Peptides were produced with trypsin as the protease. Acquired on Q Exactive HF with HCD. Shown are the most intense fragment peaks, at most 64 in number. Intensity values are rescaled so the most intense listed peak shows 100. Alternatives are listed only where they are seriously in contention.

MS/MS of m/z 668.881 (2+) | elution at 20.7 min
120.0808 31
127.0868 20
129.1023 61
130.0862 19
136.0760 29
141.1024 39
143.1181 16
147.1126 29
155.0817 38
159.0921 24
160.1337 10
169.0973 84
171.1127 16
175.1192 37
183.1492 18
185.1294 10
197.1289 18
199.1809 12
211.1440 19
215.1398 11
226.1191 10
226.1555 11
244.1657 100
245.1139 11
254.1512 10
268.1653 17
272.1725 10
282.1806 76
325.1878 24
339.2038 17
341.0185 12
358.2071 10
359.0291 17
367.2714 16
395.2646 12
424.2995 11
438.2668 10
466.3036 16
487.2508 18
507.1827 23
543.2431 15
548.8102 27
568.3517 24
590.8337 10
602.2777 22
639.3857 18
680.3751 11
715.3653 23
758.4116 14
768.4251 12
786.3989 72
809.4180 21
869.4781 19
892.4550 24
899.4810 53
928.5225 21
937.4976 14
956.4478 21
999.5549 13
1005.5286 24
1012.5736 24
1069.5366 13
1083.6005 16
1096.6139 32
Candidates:
- GVPALIAIDQDPK (almost certain, 99%)
Molecular formula: C60H101N15O19
Explained intensity: 40%
Stretches of unproven order: G1-V2, Q10-D11
Interpreted peaks: 147.1126 [y1] | 244.1657 [y2] | 487.2508 [y4] | 602.2777 [y5] | 715.3653 [y6] | 786.3989 [y7] | 899.4810 [y8] | 1012.5736 [y9] | 1083.6005 [y10] | 590.8337 [y11++] | 254.1512 [b3] | 325.1878 [b4] | 438.2668 [b5] | 130.0862 [y1-NH3] | 129.1023 [a2] | 226.1555 [a3] | 282.1806 [internal-PAL] | 395.2646 [internal-PALI] | 466.3036 [internal-PALIA]
Probably co-isolated: GPILM[Oxidation]ELQTYR (2+), giving 155.0817 [b2] | 175.1192 [y1] | 268.1653 [b3] | 680.3751 [y5] | 809.4180 [y6] | 956.4478 [y7] | 1069.5366 [y8]